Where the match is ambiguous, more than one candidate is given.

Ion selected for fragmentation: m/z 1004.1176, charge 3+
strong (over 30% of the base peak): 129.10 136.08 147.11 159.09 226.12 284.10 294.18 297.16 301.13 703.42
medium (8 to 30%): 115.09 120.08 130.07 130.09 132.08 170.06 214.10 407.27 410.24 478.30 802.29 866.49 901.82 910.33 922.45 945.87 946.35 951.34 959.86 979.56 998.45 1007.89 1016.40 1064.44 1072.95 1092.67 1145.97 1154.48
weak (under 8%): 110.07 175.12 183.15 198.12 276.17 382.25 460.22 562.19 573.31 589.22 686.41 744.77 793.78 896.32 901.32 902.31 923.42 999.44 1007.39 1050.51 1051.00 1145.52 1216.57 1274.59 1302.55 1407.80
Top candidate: WNYDGSSTGQAPGEDSEVILYPQAIFK + a calcium ion in place of two protons (+37.947 Da) (site open) (90%)
Labelled peaks: immonium F at 120.08, y1-H2O at 129.10, y1-NH3 at 130.09, immonium Y at 136.08, y1 at 147.11, immonium W at 159.09, int(PQ-CO) at 198.12, int(PQ) at 226.12, y2-H2O at 276.17, b2-NH3 at 284.10, y2 at 294.18, int(QAP) at 297.16, b2 at 301.13, y3 at 407.27, int(PQAI) at 410.24, int(YPQA) at 460.22, y4 at 478.30, b4-NH3 at 562.19, y6 at 703.42, y16++ at 922.45, b9-NH3 at 951.34, y8 at 979.56, precursor-NH3+++ at 998.45, y19++ at 1050.51, y23++ at 1216.57, y12 at 1407.80

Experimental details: Protease: trypsin. Fragmentation type: HCD.